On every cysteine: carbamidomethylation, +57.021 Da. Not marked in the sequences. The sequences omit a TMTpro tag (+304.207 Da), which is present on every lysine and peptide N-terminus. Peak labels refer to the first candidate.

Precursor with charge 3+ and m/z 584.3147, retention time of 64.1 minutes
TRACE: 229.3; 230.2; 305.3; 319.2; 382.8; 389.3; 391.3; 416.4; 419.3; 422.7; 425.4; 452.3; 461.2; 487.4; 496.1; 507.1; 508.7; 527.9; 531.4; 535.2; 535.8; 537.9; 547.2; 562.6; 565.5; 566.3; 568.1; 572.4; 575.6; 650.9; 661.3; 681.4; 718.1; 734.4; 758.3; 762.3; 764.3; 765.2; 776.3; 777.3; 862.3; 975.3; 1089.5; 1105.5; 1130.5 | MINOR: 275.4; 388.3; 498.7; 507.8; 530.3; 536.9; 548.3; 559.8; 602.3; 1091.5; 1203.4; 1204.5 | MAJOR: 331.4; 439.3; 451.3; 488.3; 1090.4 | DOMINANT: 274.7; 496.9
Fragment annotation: y1 +K (451.3), y2 +P (548.3), y2^2 (274.7), y3 +I (661.3), y3^2 (331.4), b7 (975.3), b7^2 (488.3), b8 +D (1090.4), b9 +I (1203.4), b9^2 (602.3), b10^2 +P (650.9), y2-H2O (530.3), b8-H2O^2 (536.9), y1 13C (452.3), y2-H2O 13C (531.4), b9 13C (1204.5)
Best candidate: PGSNEDADIPK
Conf.: 90%
Theoretical neutral mass: 1749.9394 Da
Precursor error: -9.8 ppm
Observed mass: 1749.922 Da

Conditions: Sample organism: Mus musculus. Conditions of this sample: strain: Collaborative Cross strains (mixed in multiplex); material: kidney; treatment: fasted 6 hours; extract: Fe-NTA phosphopeptide enrichment; multiplexed samples: male and female mice of 58 Collaborative Cross strains plus pooled reference. The proteins underwent Lys-C digestion. Which fragmentation method? CID. Expect fragment mass errors of up to 0.5 m/z.